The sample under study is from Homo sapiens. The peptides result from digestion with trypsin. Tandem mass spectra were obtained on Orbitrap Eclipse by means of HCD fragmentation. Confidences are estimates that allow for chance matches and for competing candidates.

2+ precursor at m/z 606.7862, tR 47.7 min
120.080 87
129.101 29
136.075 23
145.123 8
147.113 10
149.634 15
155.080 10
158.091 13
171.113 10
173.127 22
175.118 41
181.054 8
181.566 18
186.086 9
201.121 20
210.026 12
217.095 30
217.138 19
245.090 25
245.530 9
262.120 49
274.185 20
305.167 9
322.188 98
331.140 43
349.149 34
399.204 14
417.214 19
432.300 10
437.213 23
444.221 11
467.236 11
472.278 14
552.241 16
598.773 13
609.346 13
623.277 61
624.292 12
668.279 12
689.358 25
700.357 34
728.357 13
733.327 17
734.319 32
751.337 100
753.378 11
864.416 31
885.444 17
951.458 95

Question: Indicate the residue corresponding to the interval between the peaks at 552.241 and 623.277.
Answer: Difference 71.036, in line with alanine (A) (residue mass 71.037).

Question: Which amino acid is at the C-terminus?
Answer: It is arginine (R).

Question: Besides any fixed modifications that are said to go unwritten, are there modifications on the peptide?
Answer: No, none.

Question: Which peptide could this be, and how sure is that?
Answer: FNSIQADDFR
ID confidence: 99%
Also possible: none close

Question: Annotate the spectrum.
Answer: 120.080: imm. F; 158.091: y_1-17; 173.127: int(SI-28); 175.118: y_1; 201.121: int(SI); 245.090: b_2-17; 262.120: b_2; 305.167: y_2-17; 322.188: y_2; 331.140: b_3-18; 349.149: b_3; 437.213: y_3; 444.221: b_4-18; 552.241: y_4; 623.277: y_5; 733.327: y_6-18; 734.319: y_6-17; 751.337: y_6; 864.416: y_7; 951.458: y_8